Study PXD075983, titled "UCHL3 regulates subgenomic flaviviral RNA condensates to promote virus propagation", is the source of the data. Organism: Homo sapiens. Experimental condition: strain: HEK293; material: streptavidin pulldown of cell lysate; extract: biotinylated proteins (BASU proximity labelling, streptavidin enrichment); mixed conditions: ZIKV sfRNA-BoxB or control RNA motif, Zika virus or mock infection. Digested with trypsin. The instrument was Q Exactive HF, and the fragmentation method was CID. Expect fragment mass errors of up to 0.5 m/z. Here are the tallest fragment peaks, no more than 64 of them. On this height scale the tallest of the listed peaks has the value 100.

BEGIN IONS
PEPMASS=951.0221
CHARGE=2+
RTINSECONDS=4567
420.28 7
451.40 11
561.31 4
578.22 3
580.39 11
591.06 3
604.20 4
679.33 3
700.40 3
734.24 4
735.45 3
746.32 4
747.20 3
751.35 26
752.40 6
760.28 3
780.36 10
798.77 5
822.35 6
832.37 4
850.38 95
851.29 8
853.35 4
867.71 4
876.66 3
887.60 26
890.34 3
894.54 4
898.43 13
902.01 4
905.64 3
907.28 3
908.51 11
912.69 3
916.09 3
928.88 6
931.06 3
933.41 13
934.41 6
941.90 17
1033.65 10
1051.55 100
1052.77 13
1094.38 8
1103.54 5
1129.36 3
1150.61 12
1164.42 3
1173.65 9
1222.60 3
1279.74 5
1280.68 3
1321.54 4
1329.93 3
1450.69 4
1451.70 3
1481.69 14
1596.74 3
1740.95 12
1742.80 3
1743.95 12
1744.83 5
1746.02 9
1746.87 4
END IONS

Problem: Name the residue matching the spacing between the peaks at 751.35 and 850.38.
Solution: They sit 99.03 apart, and that matches valine (V) (residue mass 99.07).

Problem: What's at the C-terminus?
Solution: Lysine, symbol K.

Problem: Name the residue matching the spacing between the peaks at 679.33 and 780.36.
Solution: With a residue mass of 101.05, threonine (T) matches the gap of 101.03.

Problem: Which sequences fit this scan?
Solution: {"[+304.2071]-DTTEVPSSTVEK[+304.2071]": "99%"}

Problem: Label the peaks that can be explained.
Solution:
  420.28 b1
  451.40 y1
  580.39 y2
  604.20 b3-H2O
  679.33 y3
  751.35 b4
  752.40 b4 isotope
  780.36 y4
  822.35 a5
  832.37 b5-H2O
  850.38 b5
  851.29 b5 isotope
  867.71 y5
  941.90 prec-H2O++
  1033.65 y7-H2O
  1051.55 y7
  1103.54 b8-H2O
  1150.61 y8
  1222.60 b9
  1279.74 y9
  1280.68 y9 isotope
  1321.54 b10
  1450.69 b11
  1451.70 b11 isotope
  1481.69 y11

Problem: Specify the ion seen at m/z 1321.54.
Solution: m/z 1321.54 is b10: the first 10 residues (DTTEVPSSTV), charge 1+.

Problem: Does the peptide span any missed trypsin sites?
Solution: No, none.